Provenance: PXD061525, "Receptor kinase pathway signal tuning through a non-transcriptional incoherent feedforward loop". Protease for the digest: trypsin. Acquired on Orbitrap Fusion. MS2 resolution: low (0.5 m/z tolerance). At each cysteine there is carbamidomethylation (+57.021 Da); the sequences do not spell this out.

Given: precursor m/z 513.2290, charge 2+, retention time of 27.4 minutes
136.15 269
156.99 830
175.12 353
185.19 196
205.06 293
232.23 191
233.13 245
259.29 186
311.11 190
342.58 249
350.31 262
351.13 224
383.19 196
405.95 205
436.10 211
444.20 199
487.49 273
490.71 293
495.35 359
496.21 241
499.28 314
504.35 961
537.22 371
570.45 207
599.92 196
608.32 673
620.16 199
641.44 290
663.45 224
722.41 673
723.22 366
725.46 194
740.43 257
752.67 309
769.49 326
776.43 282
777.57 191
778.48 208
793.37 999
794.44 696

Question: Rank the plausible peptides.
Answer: TMANAMSSGR [high]

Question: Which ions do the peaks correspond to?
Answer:
793.37,y8
504.35,prec-H2O++
608.32,y6
722.41,y7
537.22,y5
723.22,y7 iso1
175.12,y1
205.06,a2
776.43,b8-H2O or y8-NH3
233.13,b2
620.16,b6
232.23,y2